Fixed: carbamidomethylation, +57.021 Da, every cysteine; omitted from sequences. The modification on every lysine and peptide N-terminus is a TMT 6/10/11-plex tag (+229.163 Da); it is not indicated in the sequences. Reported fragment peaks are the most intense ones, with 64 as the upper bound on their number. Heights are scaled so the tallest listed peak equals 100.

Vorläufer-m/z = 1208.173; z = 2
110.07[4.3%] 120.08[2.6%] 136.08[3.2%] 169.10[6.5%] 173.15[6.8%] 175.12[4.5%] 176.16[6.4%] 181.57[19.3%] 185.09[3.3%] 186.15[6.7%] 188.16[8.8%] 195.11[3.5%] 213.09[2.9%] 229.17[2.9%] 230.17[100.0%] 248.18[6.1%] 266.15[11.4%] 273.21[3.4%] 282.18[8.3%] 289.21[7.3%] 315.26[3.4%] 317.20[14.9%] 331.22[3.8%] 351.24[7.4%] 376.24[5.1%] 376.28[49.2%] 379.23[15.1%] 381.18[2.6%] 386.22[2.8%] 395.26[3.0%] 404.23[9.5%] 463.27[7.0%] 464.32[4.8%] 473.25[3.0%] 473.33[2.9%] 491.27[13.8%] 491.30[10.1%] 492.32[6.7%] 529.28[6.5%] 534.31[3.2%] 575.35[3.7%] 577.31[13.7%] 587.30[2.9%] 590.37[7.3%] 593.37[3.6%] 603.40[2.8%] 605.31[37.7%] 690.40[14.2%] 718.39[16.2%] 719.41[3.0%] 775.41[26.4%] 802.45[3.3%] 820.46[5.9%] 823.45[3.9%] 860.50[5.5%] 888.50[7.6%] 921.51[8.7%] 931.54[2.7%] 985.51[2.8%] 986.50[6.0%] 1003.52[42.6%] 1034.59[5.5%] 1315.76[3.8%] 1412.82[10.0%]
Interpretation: SSSNLGLDPPALLTTEVDK [0.99]
PTMs: only the fixed ones
Monoisotopic mass: 2414.3310 Da
Backbone bonds with an ion: 16 of 18
Protein: Serine/threonine-protein kinase LMTK2 (Lmtk2, Q3TYD6)
Organism: Mus musculus
Observed mass: 2414.331 Da
Order taken from the database: P10-L12
Assigned peaks: 230.17 is cleaved tag | 376.28 is y1 | 1003.52 is b8 | 605.31 is b4 | 775.41 is b6 | 718.39 is b5 | 379.23 is int. PPAL | 317.20 is b1 | 690.40 is a5 | 491.27 is b3 | 577.31 is a4 | 266.15 is int. PPA | 491.30 is y2 | 1412.82 is y11 | 404.23 is b2 | 921.51 is y6 | 282.18 is int. PAL | 888.50 is b7 | 289.21 is a1 | 590.37 is y3 | 463.27 is a3 | 492.32 is int. PPALL | 169.10 is int. PA | 986.50 is b8-NH3 | 820.46 is y5 | 860.50 is a7 | 1034.59 is y7 | 376.24 is a2 | 1315.76 is y10 | 593.37 is int. PPALLT | 195.11 is int. PP | 802.45 is y5-H2O | 185.09 is int. DP-CO | 395.26 is int. PALL | 473.25 is b3-H2O | 719.41 is y4 | 213.09 is int. DP | 587.30 is b4-H2O | 386.22 is b2-H2O | 985.51 is b8-H2O | 381.18 is int. DPPA

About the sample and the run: The sample was taken from Mus musculus. Experimental condition: strain: C57BL/6J background; material: hippocampus; time: postnatal day 20; extract: total proteome (phospho-enrichment flow-through), high-pH reversed-phase fraction; tmt mix: 5 control and 5 Ndr1/2 double knockout hippocampi; fraction: high-pH fraction 4. The peptides result from digestion with trypsin. Instrument: Orbitrap Eclipse; fragmentation: HCD.